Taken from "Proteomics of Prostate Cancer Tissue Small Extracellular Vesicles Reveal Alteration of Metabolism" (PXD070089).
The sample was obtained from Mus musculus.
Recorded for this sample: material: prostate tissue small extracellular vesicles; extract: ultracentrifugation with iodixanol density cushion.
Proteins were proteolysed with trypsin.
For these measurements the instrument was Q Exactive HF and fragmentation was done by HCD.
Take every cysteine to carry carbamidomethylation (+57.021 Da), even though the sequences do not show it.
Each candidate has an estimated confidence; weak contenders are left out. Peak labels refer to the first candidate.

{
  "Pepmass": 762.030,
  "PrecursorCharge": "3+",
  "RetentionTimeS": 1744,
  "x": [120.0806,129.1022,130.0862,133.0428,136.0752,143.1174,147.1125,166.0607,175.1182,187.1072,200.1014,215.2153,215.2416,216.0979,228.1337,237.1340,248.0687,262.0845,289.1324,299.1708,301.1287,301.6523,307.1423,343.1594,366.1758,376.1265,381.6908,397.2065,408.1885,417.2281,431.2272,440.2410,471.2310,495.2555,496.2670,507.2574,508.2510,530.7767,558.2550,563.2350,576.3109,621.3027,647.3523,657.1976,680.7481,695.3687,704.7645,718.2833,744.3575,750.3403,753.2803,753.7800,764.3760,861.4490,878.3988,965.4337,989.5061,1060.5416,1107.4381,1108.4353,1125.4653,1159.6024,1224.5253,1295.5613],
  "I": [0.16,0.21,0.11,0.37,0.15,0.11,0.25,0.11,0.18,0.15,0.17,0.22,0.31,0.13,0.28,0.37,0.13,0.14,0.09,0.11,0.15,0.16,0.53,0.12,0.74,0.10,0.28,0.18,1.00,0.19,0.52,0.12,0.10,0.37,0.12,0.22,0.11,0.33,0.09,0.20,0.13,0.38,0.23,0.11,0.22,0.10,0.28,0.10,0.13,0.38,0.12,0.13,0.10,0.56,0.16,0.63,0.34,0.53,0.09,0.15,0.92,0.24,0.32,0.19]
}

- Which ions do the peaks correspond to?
  129.10 [y1-18], 130.09 [y1-17], 133.04 [immonium C(cam)], 147.11 [y1], 200.10 [int QA], 216.10 [int SQ], 228.13 [int VQ], 237.13 [b2], 248.07 [int CS], 262.08 [int TC], 289.13 [y2-18], 299.17 [int VQA], 307.14 [y2], 343.16 [int DVQ], 366.18 [b3], 376.13 [int CSQ], 381.69 [b7^2+], 397.21 [int PLAD], 408.19 [y3], 431.23 [b8^2+], 495.26 [b9^2+], 507.26 [y4], 530.78 [b10^2+], 563.24 [y9^2+], 576.31 [b5], 621.30 [y5], 647.35 [b6], 744.36 [b7-18], 750.34 [y6], 861.45 [b8], 878.40 [y7], 965.43 [y8], 989.51 [b9], 1060.54 [b10], 1107.44 [y9-18], 1108.44 [y9-17], 1125.47 [y9], 1159.60 [b11], 1224.53 [y10], 1295.56 [y11]

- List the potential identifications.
  1. VHEPLADVQAVCSQENVTCK - 0.99